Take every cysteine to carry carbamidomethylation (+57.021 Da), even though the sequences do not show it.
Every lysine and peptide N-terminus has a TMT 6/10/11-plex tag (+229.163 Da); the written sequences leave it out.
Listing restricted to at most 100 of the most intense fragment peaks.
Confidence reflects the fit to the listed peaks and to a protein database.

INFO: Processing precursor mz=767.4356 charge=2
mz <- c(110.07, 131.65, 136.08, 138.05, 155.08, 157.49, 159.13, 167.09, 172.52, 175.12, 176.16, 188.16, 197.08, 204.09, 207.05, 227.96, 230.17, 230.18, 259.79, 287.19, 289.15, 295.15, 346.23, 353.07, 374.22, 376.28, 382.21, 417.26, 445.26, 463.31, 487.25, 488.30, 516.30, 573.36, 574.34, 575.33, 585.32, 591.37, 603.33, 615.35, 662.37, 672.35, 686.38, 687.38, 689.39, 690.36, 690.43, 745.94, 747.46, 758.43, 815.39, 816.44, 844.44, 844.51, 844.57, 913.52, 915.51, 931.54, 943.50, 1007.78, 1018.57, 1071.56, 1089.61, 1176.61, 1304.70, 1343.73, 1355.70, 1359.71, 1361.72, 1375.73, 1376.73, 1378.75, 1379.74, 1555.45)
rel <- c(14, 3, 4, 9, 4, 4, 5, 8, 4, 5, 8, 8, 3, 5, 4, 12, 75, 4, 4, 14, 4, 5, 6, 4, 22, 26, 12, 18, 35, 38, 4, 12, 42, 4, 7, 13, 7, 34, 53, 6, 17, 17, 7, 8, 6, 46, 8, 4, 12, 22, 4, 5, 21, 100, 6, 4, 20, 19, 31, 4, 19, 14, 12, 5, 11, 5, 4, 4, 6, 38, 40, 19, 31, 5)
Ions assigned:
* 844.51 = y6
* 230.17 = whole tag
* 603.33 = b5
* 690.36 = b6
* 516.30 = b4
* 463.31 = y2
* 445.26 = b3
* 591.37 = y3
* 943.50 = b9
* 376.28 = y1
* 374.22 = b2
* 758.43 = parent-H2O++
* 844.44 = b8
* 915.51 = a9
* 1018.57 = y8
* 931.54 = y7
* 417.26 = a3
* 662.37 = a6
* 672.35 = b6-H2O
* 1071.56 = b10
* 287.19 = b1
* 575.33 = a5
* 747.46 = y5
* 488.30 = a4
* 1089.61 = y9
* 382.21 = internal PGVQ
* 690.43 = y4
* 585.32 = b5-H2O
* 574.34 = y3-NH3
* 346.23 = a2
* 816.44 = a8
* 573.36 = y3-H2O
* 913.52 = y7-H2O
* 155.08 = internal PG
First choice: GSAASSPGVQSK
Est. probability: 99%
PTMs: only the fixed ones
Formula: C59[13C]8H114N16[15N]2O22
Calculated mass: 1532.8564 Da
Explained intensity: 70%
Bonds covered: 11 of 11
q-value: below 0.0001
From protein: Polycomb protein Su(z)12 (Su(z)12, Q9NJG9)
Taxon: Drosophila melanogaster
Measured neutral mass: 1532.857 Da
Order taken from the database: none

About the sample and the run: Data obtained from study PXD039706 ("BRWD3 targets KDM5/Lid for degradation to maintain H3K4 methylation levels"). The sample comes from Drosophila melanogaster. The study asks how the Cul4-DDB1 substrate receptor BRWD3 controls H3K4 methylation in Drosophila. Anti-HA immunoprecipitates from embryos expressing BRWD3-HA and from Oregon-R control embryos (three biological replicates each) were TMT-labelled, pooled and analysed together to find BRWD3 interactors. Sample conditions: material: embryos; time: 18-24 h after egg laying; extract: anti-HA immunoprecipitation; mixed conditions: BRWD3-HA IP and Oregon-R control IP, 3 replicates each. The peptides come from proteins digested with trypsin. Precursors were fragmented using HCD; instrument: Orbitrap Fusion.